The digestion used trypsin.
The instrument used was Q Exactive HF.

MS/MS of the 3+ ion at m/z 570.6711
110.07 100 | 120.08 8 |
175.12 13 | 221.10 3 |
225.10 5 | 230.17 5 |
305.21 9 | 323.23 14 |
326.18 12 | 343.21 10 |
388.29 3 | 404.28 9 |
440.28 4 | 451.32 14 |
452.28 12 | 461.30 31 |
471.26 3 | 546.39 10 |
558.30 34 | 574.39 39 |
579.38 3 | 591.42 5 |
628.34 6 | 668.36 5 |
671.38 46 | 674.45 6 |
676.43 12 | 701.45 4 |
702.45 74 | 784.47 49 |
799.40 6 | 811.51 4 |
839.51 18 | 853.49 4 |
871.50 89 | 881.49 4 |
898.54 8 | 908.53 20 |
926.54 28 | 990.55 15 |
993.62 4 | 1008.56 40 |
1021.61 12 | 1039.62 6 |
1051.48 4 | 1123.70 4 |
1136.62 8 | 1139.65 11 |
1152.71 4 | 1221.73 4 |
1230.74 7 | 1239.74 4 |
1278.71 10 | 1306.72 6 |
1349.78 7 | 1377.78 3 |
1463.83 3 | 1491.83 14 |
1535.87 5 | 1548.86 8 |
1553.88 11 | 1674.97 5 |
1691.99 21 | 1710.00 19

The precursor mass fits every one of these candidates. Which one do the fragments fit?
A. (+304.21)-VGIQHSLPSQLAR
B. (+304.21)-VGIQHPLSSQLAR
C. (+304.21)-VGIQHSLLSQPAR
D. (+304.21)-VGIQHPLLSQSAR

C = (+304.21)-VGIQHSLLSQPAR. Matches (b and y ions) = 15 for A, 11 for B, 19 for C and 11 for D.

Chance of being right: 99%
Peak labels: 110.07 = imm. H | 175.12 = y1 | 225.10 = int HS | 305.21 = intact tag | 326.18 = y3-NH3 | 343.21 = y3 | 404.28 = b1 | 461.30 = b2 | 471.26 = y4 | 546.39 = a3 | 558.30 = y5 | 574.39 = b3 | 671.38 = y6 | 674.45 = a4 | 702.45 = b4 | 784.47 = y7 | 811.51 = a5 | 839.51 = b5 | 853.49 = y8-H2O | 871.50 = y8 | 898.54 = a6 | 908.53 = b6-H2O | 926.54 = b6 | 990.55 = y9-H2O | 1008.56 = y9 | 1021.61 = b7-H2O | 1039.62 = b7 | 1136.62 = y10 | 1152.71 = b8 | 1221.73 = b9-H2O | 1239.74 = b9 | 1306.72 = y12 | 1349.78 = b10-H2O | 1710.00 = precursor